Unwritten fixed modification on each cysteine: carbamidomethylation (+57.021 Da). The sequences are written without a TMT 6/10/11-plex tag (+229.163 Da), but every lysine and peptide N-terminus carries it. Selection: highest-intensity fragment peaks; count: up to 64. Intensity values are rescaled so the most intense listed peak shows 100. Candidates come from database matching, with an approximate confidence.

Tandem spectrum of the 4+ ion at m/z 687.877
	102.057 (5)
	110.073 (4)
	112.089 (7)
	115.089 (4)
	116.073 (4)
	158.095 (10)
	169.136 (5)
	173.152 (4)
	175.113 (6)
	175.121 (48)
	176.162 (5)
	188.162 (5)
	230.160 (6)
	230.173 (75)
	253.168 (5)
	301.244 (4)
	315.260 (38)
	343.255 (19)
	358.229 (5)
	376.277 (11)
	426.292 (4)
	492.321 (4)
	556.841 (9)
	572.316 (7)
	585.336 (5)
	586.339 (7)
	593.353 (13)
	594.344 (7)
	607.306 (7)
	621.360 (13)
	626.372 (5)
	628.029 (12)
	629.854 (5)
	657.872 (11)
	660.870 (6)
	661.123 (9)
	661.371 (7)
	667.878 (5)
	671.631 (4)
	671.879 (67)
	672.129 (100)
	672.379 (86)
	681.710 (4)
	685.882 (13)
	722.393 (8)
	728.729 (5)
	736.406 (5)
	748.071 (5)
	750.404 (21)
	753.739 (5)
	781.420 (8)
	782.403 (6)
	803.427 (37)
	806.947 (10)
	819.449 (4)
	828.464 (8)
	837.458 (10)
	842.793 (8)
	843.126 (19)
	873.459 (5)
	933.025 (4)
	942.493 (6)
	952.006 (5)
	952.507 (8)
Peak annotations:
y1-NH3: 158.10
y1: 175.12
whole tag: 230.17
a1: 315.26
b1: 343.26
b2-CH4SO: 426.29
y10++: 593.35
y5: 607.31
b4-CH4SO: 626.37
y11++: 657.87
prec-CH4SO++++: 671.88
prec-CH4SO++++ 13C: 672.13
prec-CH4SO++++ 13C2: 672.38
b13+++: 681.71
y12++: 722.39
y17+++: 753.74
b9++: 782.40
y7: 803.43
y8-NH3: 942.49
Best candidate: IM(ox)AEKEEEELLRPVTTTQ(deam)R, 95%
PTMs: oxidation on M2 and deamidation on Q18
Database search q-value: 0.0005
Species: Mus musculus

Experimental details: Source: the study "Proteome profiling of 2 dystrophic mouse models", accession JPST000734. Sample origin: Mus musculus. Experimental condition: strain: C57BL/6 background; material: tibialis anterior muscle; health: mixed: healthy and Duchenne muscular dystrophy models; time: 16 weeks of age; multiplexed genotypes: wild type, mdx, mdx52 (3 mice each); fraction: IEF fraction 53. Cleavage enzyme: trypsin. How were the spectra acquired? On Q Exactive, using HCD.